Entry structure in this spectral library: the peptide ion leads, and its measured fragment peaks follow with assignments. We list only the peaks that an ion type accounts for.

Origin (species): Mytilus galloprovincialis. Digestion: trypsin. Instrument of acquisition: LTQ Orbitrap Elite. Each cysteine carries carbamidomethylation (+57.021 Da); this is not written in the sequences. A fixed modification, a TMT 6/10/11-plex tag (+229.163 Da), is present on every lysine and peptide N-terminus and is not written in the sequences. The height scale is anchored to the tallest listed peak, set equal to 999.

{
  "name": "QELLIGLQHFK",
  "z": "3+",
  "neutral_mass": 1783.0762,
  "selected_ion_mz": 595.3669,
  "ions": [[110.071, 817, "immonium H"], [120.081, 243, "immonium F"], [230.170, 881, "intact tag"], [376.275, 719, "y1"], [487.271, 423, "b2"], [523.343, 802, "y2"], [600.354, 753, "b3"], [660.403, 313, "y3"], [713.440, 999, "b4"], [771.430, 156, "y4-NH3"], [826.523, 173, "b5"], [883.544, 770, "b6"], [996.622, 107, "b7"]]
}
Estimated confidence: very strong

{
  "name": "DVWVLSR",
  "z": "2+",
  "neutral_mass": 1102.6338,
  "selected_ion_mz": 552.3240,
  "ions": [[112.087, 52, "immonium R-NH3"], [158.092, 122, "y1-NH3"], [175.119, 549, "y1"], [230.170, 313, "intact tag"], [244.141, 35, "y2-H2O"], [245.124, 151, "y2-NH3"], [262.152, 129, "y2"], [345.197, 325, "b1"], [358.210, 87, "y3-NH3"], [375.235, 83, "y3"], [385.224, 76, "internal VWV"], [416.271, 191, "a2"], [444.266, 495, "b2"], [474.305, 67, "y4"], [602.349, 180, "a3"], [630.345, 999, "b3"], [660.385, 134, "y5"], [701.420, 135, "a4"], [729.414, 624, "b4"], [741.443, 47, "y6-H2O"], [759.451, 983, "y6"], [842.499, 103, "b5"], [1103.642, 192, "precursor"]]
}
Estimated confidence: very strong

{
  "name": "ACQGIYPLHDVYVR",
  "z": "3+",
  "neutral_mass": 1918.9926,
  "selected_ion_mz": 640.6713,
  "ions": [[110.071, 252, "immonium H"], [136.076, 487, "immonium Y"], [175.119, 123, "y1"], [230.170, 157, "intact tag"], [251.151, 23, "internal LH"], [253.093, 113, "internal HD"], [261.124, 30, "internal YP"], [273.212, 41, "a1"], [274.188, 24, "y2"], [301.208, 64, "b1"], [346.119, 28, "internal CQG"], [348.204, 28, "internal PLH"], [352.161, 50, "internal HDV"], [366.178, 33, "internal LHD"], [433.243, 22, "a2"], [461.239, 161, "b2"], [463.230, 53, "internal PLHD"], [515.224, 58, "internal HDVY"], [536.320, 203, "y4"], [561.300, 85, "a3"], [589.298, 164, "b3"], [618.324, 93, "a4"], [646.318, 999, "b4"], [651.347, 309, "y5"], [725.360, 56, "internal PLHDVY"], [731.407, 358, "a5"], [759.403, 417, "b5"], [771.380, 34, "y6-NH3"], [788.404, 269, "y6"], [894.466, 84, "a6"], [901.487, 172, "y7"], [922.463, 220, "b6"], [998.543, 623, "y8"], [1161.600, 116, "y9"]]
}
Estimated confidence: very strong

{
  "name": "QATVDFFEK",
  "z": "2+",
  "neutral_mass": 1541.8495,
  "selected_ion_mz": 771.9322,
  "ions": [[120.081, 53, "immonium F"], [230.170, 999, "intact tag"], [330.233, 222, "a1"], [358.228, 449, "b1"], [376.275, 274, "y1"], [387.186, 34, "internal ATVD"], [401.269, 81, "a2"], [429.265, 232, "b2"], [502.320, 87, "a3"], [505.318, 144, "y2"], [512.301, 46, "b3-H2O"], [530.313, 281, "b3"], [601.387, 47, "a4"], [629.380, 121, "b4"], [652.385, 178, "y3"], [744.409, 551, "b5"], [799.455, 341, "y4"], [863.477, 81, "a6"], [891.474, 204, "b6"], [914.484, 225, "y5"], [1013.543, 98, "y6"], [1038.538, 74, "b7"], [1114.591, 94, "y7"], [1167.580, 68, "b8"], [1185.626, 213, "y8"]]
}
Estimated confidence: very strong